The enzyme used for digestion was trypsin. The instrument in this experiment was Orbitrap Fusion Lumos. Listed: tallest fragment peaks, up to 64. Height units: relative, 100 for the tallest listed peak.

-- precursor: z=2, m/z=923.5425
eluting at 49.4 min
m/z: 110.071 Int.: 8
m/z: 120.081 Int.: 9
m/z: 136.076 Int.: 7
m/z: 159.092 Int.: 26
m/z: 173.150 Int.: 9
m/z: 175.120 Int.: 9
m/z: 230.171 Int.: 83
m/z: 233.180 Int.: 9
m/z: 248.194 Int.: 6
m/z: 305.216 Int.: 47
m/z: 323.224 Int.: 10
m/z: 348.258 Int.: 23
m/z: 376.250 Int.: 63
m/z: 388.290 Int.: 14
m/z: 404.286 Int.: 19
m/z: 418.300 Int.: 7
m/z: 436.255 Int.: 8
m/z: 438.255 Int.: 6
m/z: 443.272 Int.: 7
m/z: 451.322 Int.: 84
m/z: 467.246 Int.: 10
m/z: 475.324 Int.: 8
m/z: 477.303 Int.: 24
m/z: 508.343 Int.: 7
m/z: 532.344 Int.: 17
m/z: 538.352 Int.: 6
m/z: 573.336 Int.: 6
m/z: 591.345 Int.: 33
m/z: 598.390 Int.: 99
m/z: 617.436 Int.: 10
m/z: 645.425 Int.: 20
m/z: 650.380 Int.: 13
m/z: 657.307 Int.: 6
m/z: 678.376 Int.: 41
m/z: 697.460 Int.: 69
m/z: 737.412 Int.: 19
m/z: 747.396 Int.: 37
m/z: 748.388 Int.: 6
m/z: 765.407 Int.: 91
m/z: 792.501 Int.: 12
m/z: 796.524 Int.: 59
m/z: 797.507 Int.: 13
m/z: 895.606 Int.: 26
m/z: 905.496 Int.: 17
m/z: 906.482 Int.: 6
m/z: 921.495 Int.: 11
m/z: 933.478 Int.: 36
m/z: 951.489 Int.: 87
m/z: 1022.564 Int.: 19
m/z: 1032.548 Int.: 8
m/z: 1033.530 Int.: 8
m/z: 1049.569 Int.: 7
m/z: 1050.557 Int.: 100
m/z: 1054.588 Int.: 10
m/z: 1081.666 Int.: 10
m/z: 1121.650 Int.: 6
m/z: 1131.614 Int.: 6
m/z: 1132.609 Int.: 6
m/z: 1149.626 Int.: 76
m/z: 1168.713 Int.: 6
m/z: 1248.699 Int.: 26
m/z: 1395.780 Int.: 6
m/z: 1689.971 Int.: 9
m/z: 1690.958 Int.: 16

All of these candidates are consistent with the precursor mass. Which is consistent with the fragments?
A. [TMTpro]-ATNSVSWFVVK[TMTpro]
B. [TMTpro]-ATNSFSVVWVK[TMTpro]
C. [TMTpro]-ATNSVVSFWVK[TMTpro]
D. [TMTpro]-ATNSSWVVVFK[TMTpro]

D, that is, [TMTpro]-ATNSSWVVVFK[TMTpro].

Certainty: confident
Annotated peaks: [(451.322, "y1"), (598.390, "y2"), (697.460, "y3"), (796.524, "y4"), (895.606, "y5"), (1081.666, "y6"), (1168.713, "y7"), (376.250, "b1"), (477.303, "b2"), (591.345, "b3"), (678.376, "b4"), (765.407, "b5"), (951.489, "b6"), (1050.557, "b7"), (1149.626, "b8"), (1248.699, "b9"), (1395.780, "b10"), (573.336, "b3-18"), (747.396, "b5-18"), (748.388, "b5-17"), (933.478, "b6-18"), (1032.548, "b7-18"), (1033.530, "b7-17"), (1131.614, "b8-18"), (1132.609, "b8-17"), (348.258, "a1"), (650.380, "a4"), (737.412, "a5"), (1022.564, "a7"), (120.081, "F immonium"), (159.092, "W immonium"), (305.216, "cleaved tag")]